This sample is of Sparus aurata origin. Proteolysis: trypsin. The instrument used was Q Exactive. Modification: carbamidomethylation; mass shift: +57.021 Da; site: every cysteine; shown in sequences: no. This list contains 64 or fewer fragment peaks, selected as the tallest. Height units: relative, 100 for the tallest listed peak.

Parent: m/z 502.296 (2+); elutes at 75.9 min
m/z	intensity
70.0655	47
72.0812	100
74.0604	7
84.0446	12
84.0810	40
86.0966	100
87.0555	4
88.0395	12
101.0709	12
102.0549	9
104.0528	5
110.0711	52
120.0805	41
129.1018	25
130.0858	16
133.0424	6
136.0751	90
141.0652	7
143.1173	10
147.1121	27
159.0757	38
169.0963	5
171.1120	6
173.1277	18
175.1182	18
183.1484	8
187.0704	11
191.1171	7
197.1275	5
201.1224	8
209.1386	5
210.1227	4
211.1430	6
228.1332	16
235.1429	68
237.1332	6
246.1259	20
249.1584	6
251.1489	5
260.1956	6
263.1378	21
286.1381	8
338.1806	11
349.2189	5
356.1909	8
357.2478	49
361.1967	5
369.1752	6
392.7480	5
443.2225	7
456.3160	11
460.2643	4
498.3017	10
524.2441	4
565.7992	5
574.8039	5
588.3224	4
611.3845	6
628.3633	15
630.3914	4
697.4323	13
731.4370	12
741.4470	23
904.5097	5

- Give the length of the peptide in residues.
  Residues: 9.

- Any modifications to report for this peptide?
  Negative.

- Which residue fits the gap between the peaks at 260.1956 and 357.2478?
  With a residue mass of 97.0528, proline (P) matches the gap of 97.0522.

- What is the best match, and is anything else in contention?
  - VYLGDVPLK: 99%

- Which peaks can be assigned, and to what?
  70.07 → P immonium
72.08 → V immonium
84.08 → K-NH3 immonium
86.10 → L/I immonium
88.04 → D immonium
129.10 → y1-H2O
130.09 → y1-NH3
136.08 → Y immonium
143.12 → int. LG-CO
147.11 → y1
171.11 → int. LG
183.15 → int. PL-CO
197.13 → int. VP
211.14 → int. PL
235.14 → a2
260.20 → y2
263.14 → b2
286.14 → int. LGD
357.25 → y3
369.18 → int. GDVP
456.32 → y4
628.36 → y6
741.45 → y7
904.51 → y8

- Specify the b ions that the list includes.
  b2.